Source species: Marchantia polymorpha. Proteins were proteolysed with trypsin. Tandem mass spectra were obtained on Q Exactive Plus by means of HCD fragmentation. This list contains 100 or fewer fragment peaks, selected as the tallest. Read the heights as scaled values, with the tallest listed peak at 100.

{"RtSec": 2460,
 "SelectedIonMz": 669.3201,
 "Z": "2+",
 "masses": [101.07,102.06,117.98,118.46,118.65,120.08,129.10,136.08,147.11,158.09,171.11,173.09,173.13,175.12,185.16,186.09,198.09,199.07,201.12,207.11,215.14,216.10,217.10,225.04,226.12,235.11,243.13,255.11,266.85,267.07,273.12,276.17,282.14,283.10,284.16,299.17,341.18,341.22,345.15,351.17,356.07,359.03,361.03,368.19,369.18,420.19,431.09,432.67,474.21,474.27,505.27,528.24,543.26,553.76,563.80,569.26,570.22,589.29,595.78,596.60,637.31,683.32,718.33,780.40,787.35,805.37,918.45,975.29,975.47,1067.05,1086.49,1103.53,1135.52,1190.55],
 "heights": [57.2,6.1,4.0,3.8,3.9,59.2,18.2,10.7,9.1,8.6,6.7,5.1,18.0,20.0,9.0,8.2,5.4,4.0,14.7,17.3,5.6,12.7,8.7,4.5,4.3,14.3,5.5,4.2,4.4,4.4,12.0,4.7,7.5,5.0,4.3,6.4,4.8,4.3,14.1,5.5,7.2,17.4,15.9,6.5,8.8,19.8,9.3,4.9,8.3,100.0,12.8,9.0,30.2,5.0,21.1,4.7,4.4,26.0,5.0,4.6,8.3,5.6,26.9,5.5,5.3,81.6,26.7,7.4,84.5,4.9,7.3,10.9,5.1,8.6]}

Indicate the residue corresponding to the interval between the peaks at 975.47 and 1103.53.
The observed gap, 128.06, agrees with the residue mass of glutamine (Q), 128.06.

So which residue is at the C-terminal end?
Arginine, i.e. R.

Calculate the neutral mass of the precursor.
1336.626 Da; that is (m/z − 1.00728) times 2.

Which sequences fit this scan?
FSQGLSQ[Deamidated]DPTTR [high]

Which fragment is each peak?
{"101.07": "Imm-Q", "120.08": "Imm-F", "158.09": "y1-NH3", "171.11": "int(GL)", "173.13": "int(LS-CO)", "175.12": "y1", "186.09": "int(QG)", "198.09": "int(SQ-H2O)", "201.12": "int(LS)", "207.11": "a2", "216.10": "int(SQ)", "217.10": "b2-H2O", "235.11": "b2", "255.11": "int(SQG-H2O)", "273.12": "int(SQG)", "276.17": "y2", "299.17": "int(QGL)", "345.15": "b3-H2O", "420.19": "b4", "474.27": "y4", "543.26": "y10-H2O++", "589.29": "y5", "595.78": "y11++", "718.33": "y6", "787.35": "y7-H2O", "805.37": "y7", "918.45": "y8", "975.47": "y9", "1086.49": "y10-NH3", "1103.53": "y10", "1190.55": "y11"}